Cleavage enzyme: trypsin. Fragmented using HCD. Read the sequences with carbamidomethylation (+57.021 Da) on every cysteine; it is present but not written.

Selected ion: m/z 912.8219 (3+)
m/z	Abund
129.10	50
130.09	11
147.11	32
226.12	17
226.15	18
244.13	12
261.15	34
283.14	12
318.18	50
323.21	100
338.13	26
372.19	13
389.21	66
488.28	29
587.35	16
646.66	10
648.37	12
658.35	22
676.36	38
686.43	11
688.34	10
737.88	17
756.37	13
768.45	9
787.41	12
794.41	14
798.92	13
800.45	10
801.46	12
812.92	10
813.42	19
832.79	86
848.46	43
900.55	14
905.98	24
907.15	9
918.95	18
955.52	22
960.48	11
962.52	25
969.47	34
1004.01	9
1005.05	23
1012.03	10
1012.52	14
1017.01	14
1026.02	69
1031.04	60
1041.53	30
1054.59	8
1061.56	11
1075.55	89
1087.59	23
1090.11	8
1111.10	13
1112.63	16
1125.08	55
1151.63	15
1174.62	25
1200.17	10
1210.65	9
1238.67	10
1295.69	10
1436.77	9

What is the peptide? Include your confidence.
[Gln->pyro-Glu]-QEPPKIHLDCPGRIPDTIVVVAGNK
Match probability: 99%

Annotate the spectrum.
129.10: y1-H2O+; 130.09: y1-NH3+; 147.11: y1+; 226.15: internal PK; 244.13: y2-NH3+; 261.15: y2+; 318.18: y3+; 323.21: internal PPK; 338.13: b3+; 372.19: y4-NH3+; 389.21: y4+; 488.28: y5+; 587.35: y6+; 648.37: a6+; 658.35: b6-H2O+; 676.36: b6+; 686.43: internal PPKIHL; 756.37: b13++; 768.45: y15++; 800.45: y22+++; 812.92: b14++; 813.42: b7+; 832.79: y23+++; 848.46: y16++; 900.55: y9+; 905.98: y17++; 918.95: b16++; 960.48: b17-H2O++; 962.52: y18++; 969.47: b17++; 1017.01: b18-H2O++; 1026.02: b18++; 1031.04: y19++; 1041.53: b9+; 1075.55: b19++; 1087.59: y20++; 1112.63: y11+; 1125.08: b20++; 1151.63: y21++; 1174.62: b21++; 1200.17: y22++